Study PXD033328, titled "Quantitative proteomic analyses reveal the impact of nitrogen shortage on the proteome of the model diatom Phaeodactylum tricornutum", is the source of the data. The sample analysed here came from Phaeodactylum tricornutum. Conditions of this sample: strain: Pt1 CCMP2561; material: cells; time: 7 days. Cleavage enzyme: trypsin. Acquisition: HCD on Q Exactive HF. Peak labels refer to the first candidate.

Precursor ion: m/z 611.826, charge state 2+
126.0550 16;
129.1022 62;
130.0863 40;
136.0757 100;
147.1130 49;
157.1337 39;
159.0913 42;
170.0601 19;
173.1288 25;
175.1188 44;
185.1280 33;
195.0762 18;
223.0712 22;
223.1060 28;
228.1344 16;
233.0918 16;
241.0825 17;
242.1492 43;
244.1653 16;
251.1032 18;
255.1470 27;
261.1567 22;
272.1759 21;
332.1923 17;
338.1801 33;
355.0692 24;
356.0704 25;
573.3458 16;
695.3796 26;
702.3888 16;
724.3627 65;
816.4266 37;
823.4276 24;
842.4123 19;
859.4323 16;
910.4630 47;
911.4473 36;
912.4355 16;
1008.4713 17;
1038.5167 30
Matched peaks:
* 136.08 = imm(Y)
* 724.36 = y6
* 910.46 = y8
* 175.12 = y1
* 242.15 = b3
* 157.13 = a2
* 185.13 = b2
* 338.18 = y2
* 1038.52 = y10
* 823.43 = y7
Sequence: LAGASVGTVEYR
Confidence: near certain, 99%
Other possibilities: none found
Modifications: none; Share of listed intensity explained: 38%; Cleavages seen: 7 of 11; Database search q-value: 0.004; Protein: NADH:ubiquinone reductase (non-electrogenic) (PTTT1_LOCUS53510, A0A8J9TFD5); Residues: 214-225; Organism: Phaeodactylum tricornutum